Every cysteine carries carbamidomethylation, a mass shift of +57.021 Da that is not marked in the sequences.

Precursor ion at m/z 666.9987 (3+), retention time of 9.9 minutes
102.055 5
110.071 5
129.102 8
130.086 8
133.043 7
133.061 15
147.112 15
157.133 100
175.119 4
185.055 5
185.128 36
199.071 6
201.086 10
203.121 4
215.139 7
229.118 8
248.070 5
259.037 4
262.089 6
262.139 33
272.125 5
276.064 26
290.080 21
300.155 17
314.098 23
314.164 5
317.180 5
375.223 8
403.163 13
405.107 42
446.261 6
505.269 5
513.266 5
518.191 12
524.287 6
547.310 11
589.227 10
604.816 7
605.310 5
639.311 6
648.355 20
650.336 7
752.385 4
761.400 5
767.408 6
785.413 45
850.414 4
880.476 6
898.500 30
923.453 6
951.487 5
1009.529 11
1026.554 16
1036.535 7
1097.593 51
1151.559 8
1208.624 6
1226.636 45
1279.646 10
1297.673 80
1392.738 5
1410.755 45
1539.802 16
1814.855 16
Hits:
#1 ALDCELAEAQLHTTAIDK: 0.99
Elemental formula: C84H139N23O31S
Theoretical neutral mass: 1997.9728 Da
Bonds covered: 16 of 17
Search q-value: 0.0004
Measured neutral mass: 1997.974 Da
Order not shown by the fragments: A1-L2
Peak identities: imm(E) = 102.055, imm(H) = 110.071, y1-H2O = 129.102, y1-NH3 = 130.086, imm(C(cam)) = 133.043, y1 = 147.112, a2 = 157.133, b2 = 185.128, int(AE) = 201.086, int(LD) = 229.118, int(DC-CO) = 248.070, y2 = 262.139, int(AEA) = 272.125, int(DC) = 276.064, int(CE) = 290.080, b3 = 300.155, y3 = 375.223, int(CEL) = 403.163, int(DCE) = 405.107, y4 = 446.261, y9-NH3^2 = 505.269, int(LDCE) = 518.191, y5 = 547.310, b5 = 589.227, y11-H2O^2 = 604.816, y11-NH3^2 = 605.310, y6 = 648.355, y14-H2O^2 = 761.400, y7-H2O = 767.408, y7 = 785.413, y15^2 = 850.414, y8 = 898.500, y9-NH3 = 1009.529, y9 = 1026.554, y10 = 1097.593, y11-H2O = 1208.624, y11 = 1226.636, y12 = 1297.673, y13-H2O = 1392.738, y13 = 1410.755, y14 = 1539.802, y16 = 1814.855

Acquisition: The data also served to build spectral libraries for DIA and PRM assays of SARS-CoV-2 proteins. Protein digestion was performed with trypsin. Run on Orbitrap Fusion Lumos.